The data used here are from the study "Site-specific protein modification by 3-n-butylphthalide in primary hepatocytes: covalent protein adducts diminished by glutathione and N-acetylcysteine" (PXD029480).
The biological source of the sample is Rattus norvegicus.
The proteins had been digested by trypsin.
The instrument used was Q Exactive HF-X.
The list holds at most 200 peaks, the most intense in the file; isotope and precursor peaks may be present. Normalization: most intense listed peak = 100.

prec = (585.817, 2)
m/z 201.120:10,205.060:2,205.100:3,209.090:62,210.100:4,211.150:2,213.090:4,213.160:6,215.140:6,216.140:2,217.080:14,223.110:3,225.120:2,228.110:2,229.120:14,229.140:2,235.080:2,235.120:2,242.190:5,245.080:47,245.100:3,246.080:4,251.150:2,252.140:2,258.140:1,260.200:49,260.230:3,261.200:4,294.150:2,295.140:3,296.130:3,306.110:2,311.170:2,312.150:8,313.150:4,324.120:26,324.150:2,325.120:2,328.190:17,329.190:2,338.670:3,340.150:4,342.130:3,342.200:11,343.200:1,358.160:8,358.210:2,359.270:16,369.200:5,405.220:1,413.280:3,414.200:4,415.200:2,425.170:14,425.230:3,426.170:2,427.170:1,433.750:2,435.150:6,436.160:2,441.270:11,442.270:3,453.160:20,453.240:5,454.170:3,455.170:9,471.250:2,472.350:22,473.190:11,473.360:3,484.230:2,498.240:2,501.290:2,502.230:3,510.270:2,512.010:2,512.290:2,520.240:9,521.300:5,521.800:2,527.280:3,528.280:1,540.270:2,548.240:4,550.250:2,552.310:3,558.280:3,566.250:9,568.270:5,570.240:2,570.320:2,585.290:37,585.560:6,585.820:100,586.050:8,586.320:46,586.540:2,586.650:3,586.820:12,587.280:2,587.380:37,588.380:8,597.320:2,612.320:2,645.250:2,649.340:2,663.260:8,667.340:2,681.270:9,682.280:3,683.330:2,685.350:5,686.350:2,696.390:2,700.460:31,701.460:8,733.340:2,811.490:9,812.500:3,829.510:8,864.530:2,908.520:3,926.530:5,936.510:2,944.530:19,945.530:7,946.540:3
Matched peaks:
585.820	parent++
209.090	b2-H2O
260.200	y2
245.080	internal DE
586.320	parent++ iso1
700.460	y6
324.120	b3-H2O
472.350	y4
453.160	b4-H2O
944.530	y8
328.190	internal DLV
359.270	y3
229.120	internal LD
586.820	parent++ iso2
441.270	internal LDLV
473.190	internal DELD
811.490	y7-H2O
566.250	b5-H2O
681.270	b6-H2O
358.160	internal DEL
829.510	y7
701.460	y6 iso1
945.530	y8 iso1
213.160	internal LV
926.530	y8-H2O
521.300	y9++
340.150	internal DEL-H2O
213.090	internal PD
812.500	y7-H2O iso1
442.270	internal LDLV iso1
342.130	b3
946.540	y8 iso2
512.290	y9-H2O++
325.120	b3-H2O iso1
683.330	internal PDELDL
521.800	y9++ iso1
329.190	internal DLV iso1
570.240	internal PDELD
471.250	internal ELDL
Candidates, best first: {"EPDELDLVLK": "confident"}
Modified residues: none | Chemical formula: C52H87N11O19 | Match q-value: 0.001 | Observed mass: 1169.619 Da | Cleavage: one end was not made by the enzyme